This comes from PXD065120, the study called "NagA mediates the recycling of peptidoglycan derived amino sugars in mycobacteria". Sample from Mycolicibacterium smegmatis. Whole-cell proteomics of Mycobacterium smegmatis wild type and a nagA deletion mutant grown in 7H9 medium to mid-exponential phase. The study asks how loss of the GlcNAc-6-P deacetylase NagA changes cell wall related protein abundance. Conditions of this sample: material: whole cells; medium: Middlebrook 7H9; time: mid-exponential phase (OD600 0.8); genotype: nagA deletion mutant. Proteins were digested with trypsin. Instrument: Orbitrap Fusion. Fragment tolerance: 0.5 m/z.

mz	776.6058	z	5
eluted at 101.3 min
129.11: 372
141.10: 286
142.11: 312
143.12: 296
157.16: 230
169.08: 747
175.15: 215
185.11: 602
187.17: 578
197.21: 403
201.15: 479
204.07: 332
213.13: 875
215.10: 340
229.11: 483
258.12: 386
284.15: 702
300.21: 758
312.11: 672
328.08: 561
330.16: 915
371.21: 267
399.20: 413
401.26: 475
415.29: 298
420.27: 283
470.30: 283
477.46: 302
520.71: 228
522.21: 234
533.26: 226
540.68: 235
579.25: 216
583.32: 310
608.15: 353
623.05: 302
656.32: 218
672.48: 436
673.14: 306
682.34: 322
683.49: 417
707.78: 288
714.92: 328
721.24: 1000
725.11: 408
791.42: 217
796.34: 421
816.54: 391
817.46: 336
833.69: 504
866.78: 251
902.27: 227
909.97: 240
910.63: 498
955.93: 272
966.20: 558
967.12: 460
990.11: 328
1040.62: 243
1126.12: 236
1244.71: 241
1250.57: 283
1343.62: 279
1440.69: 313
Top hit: LTDLAADPDAPAMVLVTHHVEEIPVGFSHGLILSEGK - 98%
Theoretical neutral mass: 3877.9924 Da; Backbone bonds with an ion: 18 of 36; Protein: ABC-type molybdenum transport system, ATPase component (MSMEG_1046, A0QRA5); Species: Mycolicibacterium smegmatis; Observed mass: 3877.993 Da; Order taken from the database: L1-T2, L4-D9, A12-M13, L15-H18, V20-I23, G26-F27, G30-I32, S34-E35, G36-K37
Assigned peaks:
129.11	y(1)-H2O
187.17	a(2)
204.07	y(2)
215.10	b(2)
312.11	b(3)-H2O
330.16	b(3)
415.29	a(4)
420.27	y(4)
477.46	y(9)++
520.71	y(10)++
533.26	y(5)
540.68	b(11)++
623.05	y(12)++
683.49	y(19)+++
816.54	y(8)
833.69	y(23)+++
866.78	y(24)+++
955.93	y(18)++
966.20	y(27)+++
990.11	y(28)+++
1040.62	y(10)
1244.71	y(12)
1343.62	y(13)
1440.69	y(14)